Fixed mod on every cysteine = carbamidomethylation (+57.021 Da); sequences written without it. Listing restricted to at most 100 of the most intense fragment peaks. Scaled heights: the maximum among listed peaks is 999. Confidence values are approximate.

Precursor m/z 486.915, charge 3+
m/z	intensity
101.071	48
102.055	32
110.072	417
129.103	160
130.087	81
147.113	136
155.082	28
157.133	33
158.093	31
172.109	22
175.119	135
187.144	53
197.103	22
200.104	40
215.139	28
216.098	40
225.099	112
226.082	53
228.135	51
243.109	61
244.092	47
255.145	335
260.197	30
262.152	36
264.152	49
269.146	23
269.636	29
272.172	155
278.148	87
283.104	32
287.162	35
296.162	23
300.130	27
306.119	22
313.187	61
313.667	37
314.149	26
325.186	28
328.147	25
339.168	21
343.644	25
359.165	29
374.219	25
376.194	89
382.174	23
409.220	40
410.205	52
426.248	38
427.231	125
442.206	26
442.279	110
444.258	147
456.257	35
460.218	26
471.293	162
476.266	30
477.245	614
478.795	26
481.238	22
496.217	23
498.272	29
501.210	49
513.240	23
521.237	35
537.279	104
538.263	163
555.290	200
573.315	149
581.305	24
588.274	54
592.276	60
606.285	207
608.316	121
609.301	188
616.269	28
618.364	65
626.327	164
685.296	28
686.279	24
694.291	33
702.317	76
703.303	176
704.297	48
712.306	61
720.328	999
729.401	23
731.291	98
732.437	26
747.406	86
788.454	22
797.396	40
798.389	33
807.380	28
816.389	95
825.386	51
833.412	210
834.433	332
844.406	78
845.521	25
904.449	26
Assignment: QALNQAINETNSR - 0.99
PTMs: none
Theoretical neutral mass: 1457.7223 Da
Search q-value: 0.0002
Source protein: MSHA biogenesis protein MshL (VC_0402, Q9KUV9)
Protein positions: 28-40
Taxon: Vibrio cholerae
Precursor neutral mass: 1457.723 Da
What each peak is: 175.119 (y1); 262.152 (y2); 376.194 (y3); 477.245 (y4); 606.285 (y5); 720.328 (y6); 833.412 (y7); 904.449 (y8); 200.104 (b2); 313.187 (b3); 427.231 (b4); 555.290 (b5); 626.327 (b6); 158.093 (y1-17); 359.165 (y3-17); 460.218 (y4-17); 588.274 (y5-18); 702.317 (y6-18); 703.303 (y6-17); 816.389 (y7-17); 296.162 (b3-17); 409.220 (b4-18); 410.205 (b4-17); 537.279 (b5-18); 538.263 (b5-17); 608.316 (b6-18); 609.301 (b6-17); 101.071 (a1); 172.109 (a2); 481.238 (p-17(3+)); 216.098 (TN internal); 226.082 (NE-18 internal); 228.135 (LN internal); 243.109 (NQ internal); 244.092 (NE internal); 314.149 (NQA internal); 102.055 (imm. E)
Probably co-isolated: HSEFPGGLK [z=2] - 147.113 (y1); 225.099 (b2); 260.197 (y2); 471.293 (y5); 501.210 (b4); 618.364 (y6); 712.306 (b7); 747.406 (y7); 825.386 (b8); 834.433 (y8)

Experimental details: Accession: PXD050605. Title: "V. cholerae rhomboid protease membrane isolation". Sample from Vibrio cholerae O1 biovar El Tor str. N16961. Sample conditions: strain: N16961; material: membrane fraction; fraction: gel band 10. The protein sample was treated with trypsin for digestion. Spectra were acquired on Orbitrap Fusion Lumos.